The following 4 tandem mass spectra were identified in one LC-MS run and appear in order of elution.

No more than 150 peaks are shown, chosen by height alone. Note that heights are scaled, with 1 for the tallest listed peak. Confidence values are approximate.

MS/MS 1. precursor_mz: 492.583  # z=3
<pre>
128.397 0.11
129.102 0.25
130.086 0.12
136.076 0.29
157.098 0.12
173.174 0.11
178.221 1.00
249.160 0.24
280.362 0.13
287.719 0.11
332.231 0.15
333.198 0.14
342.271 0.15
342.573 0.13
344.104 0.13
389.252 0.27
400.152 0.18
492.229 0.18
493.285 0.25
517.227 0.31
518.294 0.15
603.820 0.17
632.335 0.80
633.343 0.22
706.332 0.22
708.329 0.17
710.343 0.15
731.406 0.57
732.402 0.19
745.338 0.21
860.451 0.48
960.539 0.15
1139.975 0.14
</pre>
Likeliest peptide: VGGTSDVEVNEK(gg)K
Assignment confidence: very high
Alternative assignments: none close
Modified residues: a diglycine remnant of ubiquitin on K12
Backbone bonds with an ion: 7 of 12
Measured neutral mass: 1474.727 Da
Residues the ladder does not order: V1-G2, G3-D6, K12-K13
Interpreted peaks: 632.335 is y4 | 731.406 is y5 | 860.451 is y6 | 517.227 is b6 | 389.252 is y2 | 129.102 is a2 | 633.343 is y4 isotope | 745.338 is b8 | 518.294 is y3 | 157.098 is b2 | 130.086 is y1-NH3

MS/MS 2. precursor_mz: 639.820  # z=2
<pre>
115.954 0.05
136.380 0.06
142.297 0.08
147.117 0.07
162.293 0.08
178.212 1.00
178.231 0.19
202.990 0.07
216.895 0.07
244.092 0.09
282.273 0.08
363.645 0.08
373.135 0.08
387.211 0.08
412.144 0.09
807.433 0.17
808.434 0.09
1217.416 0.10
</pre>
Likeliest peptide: NEEVPGYTK(gg)K
Assignment confidence: high
Alternative assignments: none close
Modified residues: a diglycine remnant of ubiquitin on K9
Backbone bonds with an ion: 3 of 9
Measured neutral mass: 1277.625 Da
Residues the ladder does not order: N1-E2, P5-K10
Interpreted peaks: 807.433 is y6 | 808.434 is y6 isotope | 244.092 is b2 | 373.135 is b3

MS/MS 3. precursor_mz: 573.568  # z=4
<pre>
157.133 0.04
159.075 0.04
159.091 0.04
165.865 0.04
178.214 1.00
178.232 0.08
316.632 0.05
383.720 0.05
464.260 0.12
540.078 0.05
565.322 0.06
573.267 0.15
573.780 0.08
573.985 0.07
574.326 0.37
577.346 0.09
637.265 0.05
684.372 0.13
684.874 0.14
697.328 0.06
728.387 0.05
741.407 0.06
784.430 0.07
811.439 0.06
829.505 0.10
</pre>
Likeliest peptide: LHNVLFSILQC(cam)HPK(gg)VMLK
Assignment confidence: high
Alternative assignments: LHNVLFSILQC(cam)HPKVMLK(gg) - very low
Modified residues: carbamidomethylation on C11 and a diglycine remnant of ubiquitin on K14
Backbone bonds with an ion: 6 of 17
Measured neutral mass: 2290.243 Da
Residues the ladder does not order: L1-V4, L9-H12, P13-K18
Interpreted peaks, assuming the first: 684.874 is y10^2+ isotope | 684.372 is y10^2+ | 464.260 is b4 | 829.505 is y6 | 577.346 is b5 | 784.430 is y12^2+ | 811.439 is b7

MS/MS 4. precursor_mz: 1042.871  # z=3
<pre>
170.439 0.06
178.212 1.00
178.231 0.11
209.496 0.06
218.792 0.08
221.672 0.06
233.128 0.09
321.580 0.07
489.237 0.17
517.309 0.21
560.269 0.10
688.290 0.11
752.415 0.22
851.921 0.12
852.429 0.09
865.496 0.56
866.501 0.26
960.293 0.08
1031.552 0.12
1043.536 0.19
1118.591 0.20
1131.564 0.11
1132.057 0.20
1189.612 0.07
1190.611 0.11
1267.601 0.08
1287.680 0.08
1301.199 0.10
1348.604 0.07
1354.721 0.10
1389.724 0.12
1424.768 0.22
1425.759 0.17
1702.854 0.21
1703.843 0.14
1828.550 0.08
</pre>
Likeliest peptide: HLLSLMGIPYLDAPSEAEASC(cam)AALVK(gg)AGK
Assignment confidence: high
Alternative assignments: none close
Modified residues: carbamidomethylation on C21 and a diglycine remnant of ubiquitin on K26
Backbone bonds with an ion: 8 of 28
Measured neutral mass: 3125.591 Da
Residues the ladder does not order: H1-G7, P9-A13, P14-E16, A17-E18, C21-V25, K26-K29
Interpreted peaks: 865.496 is b8 | 866.501 is b8 isotope | 1424.768 is b13 | 752.415 is b7 | 517.309 is y4 | 1702.854 is y16 | 1132.057 is y21^2+ isotope | 1118.591 is y10 | 489.237 is int. PYLD | 1425.759 is b13 isotope | 1703.843 is y16 isotope | 1031.552 is y9 | 1389.724 is y13 | 851.921 is y16^2+ | 1190.611 is y11 isotope | 1131.564 is y21^2+ | 560.269 is int. PYLDA | 852.429 is y16^2+ isotope | 1189.612 is y11

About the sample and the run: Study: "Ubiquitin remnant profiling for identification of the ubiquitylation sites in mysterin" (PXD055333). Species of origin: Homo sapiens. Sample conditions: strain: HEK293T; material: cells; genotype: mysterin RING finger mutant (H4014N) overexpression; extract: K-ε-GG ubiquitin remnant peptide enrichment. Proteolysis: trypsin. Mass spectrometer Orbitrap Fusion Lumos, fragmentation HCD.